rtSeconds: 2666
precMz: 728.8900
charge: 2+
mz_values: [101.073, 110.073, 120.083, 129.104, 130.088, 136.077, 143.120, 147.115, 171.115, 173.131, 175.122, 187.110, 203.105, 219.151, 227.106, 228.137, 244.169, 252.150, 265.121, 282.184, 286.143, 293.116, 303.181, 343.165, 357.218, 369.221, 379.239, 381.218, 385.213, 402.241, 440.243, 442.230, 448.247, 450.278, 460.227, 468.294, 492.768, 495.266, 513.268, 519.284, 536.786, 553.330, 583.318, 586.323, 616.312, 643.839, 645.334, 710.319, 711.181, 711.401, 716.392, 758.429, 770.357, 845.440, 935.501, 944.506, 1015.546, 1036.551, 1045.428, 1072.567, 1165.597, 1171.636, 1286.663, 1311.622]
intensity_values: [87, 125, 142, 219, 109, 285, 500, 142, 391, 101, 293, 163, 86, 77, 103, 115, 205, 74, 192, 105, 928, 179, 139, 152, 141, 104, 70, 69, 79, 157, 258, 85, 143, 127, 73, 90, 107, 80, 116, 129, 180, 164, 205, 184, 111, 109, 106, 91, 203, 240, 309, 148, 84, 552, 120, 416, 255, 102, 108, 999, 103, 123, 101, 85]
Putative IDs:
#1 GLDVGAVEYIHQR - near certain, 99%
Chemical formula: C64H101N19O20 | Theoretical neutral mass: 1455.7470 Da | Mass error: +12.6 ppm | Intensity explained: 63% | Bonds covered: 11 of 12 | Order not shown by the fragments: G1-L2
Assigned peaks: 1072.57: y9+, 286.14: b3+, 845.44: y6+, 143.12: a2+, 944.51: y7+, 171.12: b2+, 716.39: y5+, 175.12: y1+, 136.08: imm(Y), 440.24: y3+, 1015.55: y8+, 265.12: int(EY-CO), 586.32: y10++, 536.79: y9++, 293.12: int(EY), 553.33: y4+, 343.17: int(DVGA), 357.22: a4+, 303.18: y2+, 110.07: imm(H), 1171.64: y10+, 228.14: int(VGA), 643.84: y11++, 1286.66: y11+, 101.07: imm(Q), 442.23: b5+, 495.27: b6-H2O+, 385.21: b4+

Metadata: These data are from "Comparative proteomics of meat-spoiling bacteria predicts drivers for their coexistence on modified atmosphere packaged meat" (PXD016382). Protease for the digest: trypsin. Spectra were acquired by HCD fragmentation; the instrument was Q Exactive HF-X.